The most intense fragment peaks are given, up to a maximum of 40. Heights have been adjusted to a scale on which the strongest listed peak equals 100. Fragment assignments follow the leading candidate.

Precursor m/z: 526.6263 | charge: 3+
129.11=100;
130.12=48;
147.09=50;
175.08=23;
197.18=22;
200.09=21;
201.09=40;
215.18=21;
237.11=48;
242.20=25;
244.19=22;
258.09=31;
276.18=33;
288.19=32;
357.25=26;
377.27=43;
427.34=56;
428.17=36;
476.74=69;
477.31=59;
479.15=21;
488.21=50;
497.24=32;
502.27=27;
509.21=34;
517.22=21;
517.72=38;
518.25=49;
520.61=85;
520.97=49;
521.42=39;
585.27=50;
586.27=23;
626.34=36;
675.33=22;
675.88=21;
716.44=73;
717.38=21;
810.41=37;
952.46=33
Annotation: 147.09 = y1; 276.18 = y2; 488.21 = y4; 585.27 = y5; 479.15 = y8++; 626.34 = y10++; 675.33 = y11++; 497.24 = b8++; 716.44 = b12++; 129.11 = y1-H2O; 201.09 = a2; 520.61 = precursor-H2O+++; 586.27 = y5 iso1
Assignment: EVVRHEKDPVLEK
Probability: 99%
Alternative assignments: none in contention
Modifications: none | Chemical formula: C69H116N20O22 | Calculated mass: 1576.8573 Da | Precursor error: -0.1 ppm | Bonds covered: 7 of 12 | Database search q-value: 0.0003 | Protein: Envoplakin (EVPL, Q92817) | Residues: 1316-1328 | Neutral mass: 1576.857 Da | Residues the ladder does not order: E1-V2, R4-H5, E6-D8, V10-L11

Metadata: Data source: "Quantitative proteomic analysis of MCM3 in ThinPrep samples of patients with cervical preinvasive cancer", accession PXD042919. Source organism: Homo sapiens. The sample: material: cervical cytology cells (ThinPrep liquid-based sample); method: Orbitrap Fusion Lumos, DDA. Proteolytic enzyme: trypsin. Low-resolution MS/MS; allow 0.5 m/z on fragment masses.